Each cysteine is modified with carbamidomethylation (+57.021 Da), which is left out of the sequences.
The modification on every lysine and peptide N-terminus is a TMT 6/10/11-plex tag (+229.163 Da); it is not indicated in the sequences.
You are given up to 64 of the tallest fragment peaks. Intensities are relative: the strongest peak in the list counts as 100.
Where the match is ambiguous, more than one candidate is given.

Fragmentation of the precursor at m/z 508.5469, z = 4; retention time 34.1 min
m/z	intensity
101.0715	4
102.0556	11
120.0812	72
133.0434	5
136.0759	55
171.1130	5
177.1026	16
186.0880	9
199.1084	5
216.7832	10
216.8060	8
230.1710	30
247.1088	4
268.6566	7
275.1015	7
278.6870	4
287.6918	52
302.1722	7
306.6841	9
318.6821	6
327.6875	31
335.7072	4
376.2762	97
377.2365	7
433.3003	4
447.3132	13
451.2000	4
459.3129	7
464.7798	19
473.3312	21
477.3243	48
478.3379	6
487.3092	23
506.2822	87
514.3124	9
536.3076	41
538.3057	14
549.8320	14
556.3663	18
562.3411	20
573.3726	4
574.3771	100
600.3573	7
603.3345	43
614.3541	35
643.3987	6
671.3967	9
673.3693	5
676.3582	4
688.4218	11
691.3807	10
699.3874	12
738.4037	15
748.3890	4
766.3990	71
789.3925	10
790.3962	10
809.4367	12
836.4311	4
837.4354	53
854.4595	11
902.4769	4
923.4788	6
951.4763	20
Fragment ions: imm(E) = 102.0556; whole tag = 230.1710; y1 = 376.2762; y2 = 447.3132; b4 2+ = 464.7798; b5 2+ = 514.3124; b6 2+ = 549.8320; y3 = 562.3411; b7 2+ = 614.3541; y4-H2O = 673.3693; y4 = 691.3807
Shortlist:
1. EKPDVAEIEDAK 99%
Chemical formula: C81[13C]12H154N17[15N]3O29
Calculated mass: 2030.1504 Da
Error: +4.0 ppm
Bonds covered: 8 of 11
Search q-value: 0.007
Stretches of unproven order: E1-D4

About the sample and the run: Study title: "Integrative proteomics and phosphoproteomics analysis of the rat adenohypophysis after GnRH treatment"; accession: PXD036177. Source species: Rattus norvegicus. Conditions of this sample: material: adenohypophysis; multiplexed conditions: negative control and GnRH (gonadorelin) treated. The sample was digested using trypsin. Acquisition: HCD on Q Exactive HF.